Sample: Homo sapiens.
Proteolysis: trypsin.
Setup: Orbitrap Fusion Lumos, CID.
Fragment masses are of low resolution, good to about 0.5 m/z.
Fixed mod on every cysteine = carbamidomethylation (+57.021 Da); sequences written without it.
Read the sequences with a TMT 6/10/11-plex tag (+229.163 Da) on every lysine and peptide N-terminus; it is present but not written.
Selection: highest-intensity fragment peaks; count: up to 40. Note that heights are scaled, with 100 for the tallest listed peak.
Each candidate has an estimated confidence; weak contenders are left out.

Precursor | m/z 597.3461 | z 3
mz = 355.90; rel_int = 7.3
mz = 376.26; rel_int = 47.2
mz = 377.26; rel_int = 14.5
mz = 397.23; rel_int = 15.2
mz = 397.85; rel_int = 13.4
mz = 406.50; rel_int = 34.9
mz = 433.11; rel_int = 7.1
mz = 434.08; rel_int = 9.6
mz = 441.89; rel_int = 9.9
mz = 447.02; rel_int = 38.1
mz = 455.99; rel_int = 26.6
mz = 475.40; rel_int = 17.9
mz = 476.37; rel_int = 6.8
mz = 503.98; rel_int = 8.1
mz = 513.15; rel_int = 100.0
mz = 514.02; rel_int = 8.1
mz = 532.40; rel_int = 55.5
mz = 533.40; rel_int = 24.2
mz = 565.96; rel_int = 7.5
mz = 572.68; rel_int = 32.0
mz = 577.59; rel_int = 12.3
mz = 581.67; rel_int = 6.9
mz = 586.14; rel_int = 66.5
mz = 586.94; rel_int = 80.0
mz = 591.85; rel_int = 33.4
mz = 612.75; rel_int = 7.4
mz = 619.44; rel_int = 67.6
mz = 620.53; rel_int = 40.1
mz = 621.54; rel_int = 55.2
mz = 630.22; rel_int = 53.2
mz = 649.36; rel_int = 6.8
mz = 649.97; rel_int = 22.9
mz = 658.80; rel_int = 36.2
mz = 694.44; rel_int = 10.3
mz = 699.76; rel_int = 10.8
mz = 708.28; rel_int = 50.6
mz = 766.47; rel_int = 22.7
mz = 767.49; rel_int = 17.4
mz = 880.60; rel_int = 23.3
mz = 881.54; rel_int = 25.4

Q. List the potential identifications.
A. TLHETVNFSGVK (confidence 99%)

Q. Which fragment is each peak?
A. 355.90 b4^2+ | 376.26 y1 | 377.26 y1 M+1 | 406.50 b5^2+ | 455.99 b6^2+ | 475.40 y2 | 476.37 y2 M+1 | 503.98 b7-18^2+ | 513.15 b7^2+ | 532.40 y3 | 533.40 y3 M+1 | 577.59 b8-18^2+ | 619.44 y4 | 630.22 b9^2+ | 649.36 b10-18^2+ | 658.80 b10^2+ | 708.28 b11^2+ | 766.47 y5 | 880.60 y6